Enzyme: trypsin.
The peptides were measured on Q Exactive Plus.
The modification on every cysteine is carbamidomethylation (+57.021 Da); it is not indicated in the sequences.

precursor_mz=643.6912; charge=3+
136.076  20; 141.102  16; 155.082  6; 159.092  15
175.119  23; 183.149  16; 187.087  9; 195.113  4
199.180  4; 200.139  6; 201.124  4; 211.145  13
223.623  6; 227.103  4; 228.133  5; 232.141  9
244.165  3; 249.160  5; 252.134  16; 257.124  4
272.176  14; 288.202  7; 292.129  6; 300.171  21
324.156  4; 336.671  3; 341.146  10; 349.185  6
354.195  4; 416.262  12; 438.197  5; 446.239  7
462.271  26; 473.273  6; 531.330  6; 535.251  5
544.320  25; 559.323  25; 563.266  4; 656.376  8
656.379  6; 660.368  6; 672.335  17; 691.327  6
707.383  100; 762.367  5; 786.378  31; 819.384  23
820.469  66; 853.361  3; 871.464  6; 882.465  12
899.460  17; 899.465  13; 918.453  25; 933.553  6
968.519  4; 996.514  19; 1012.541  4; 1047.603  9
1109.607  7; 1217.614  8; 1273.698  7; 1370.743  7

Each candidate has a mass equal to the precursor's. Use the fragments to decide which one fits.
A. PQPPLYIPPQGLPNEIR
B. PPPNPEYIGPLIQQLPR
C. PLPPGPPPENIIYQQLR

Answer C: PLPPGPPPENIIYQQLR.

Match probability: 99%
What each peak is:
| m/z | ion |
|---|---|
| 175.119 | y1 |
| 288.202 | y2 |
| 416.262 | y3 |
| 544.320 | y4 |
| 707.383 | y5 |
| 354.195 | y5++ |
| 820.469 | y6 |
| 933.553 | y7 |
| 1047.603 | y8 |
| 1273.698 | y10 |
| 1370.743 | y11 |
| 211.145 | b2 |
| 462.271 | b5 |
| 559.323 | b6 |
| 656.376 | b7 |
| 882.465 | b9 |
| 996.514 | b10 |
| 1109.607 | b11 |
| 183.149 | a2 |
| 531.330 | a6 |
| 968.519 | a10 |
| 155.082 | PG internal |
| 195.113 | PP internal |
| 200.139 | NI-CO internal |
| 227.103 | PE internal |
| 228.133 | NI internal |
| 252.134 | PPG internal |
| 257.124 | QQ internal |
| 292.129 | YQ internal |
| 324.156 | PPE internal |
| 341.146 | PEN internal |
| 349.185 | PPGP internal |
| 438.197 | PPEN internal |
| 446.239 | PPGPP internal |
| 535.251 | PPPEN internal |
| 136.076 | Imm-Y |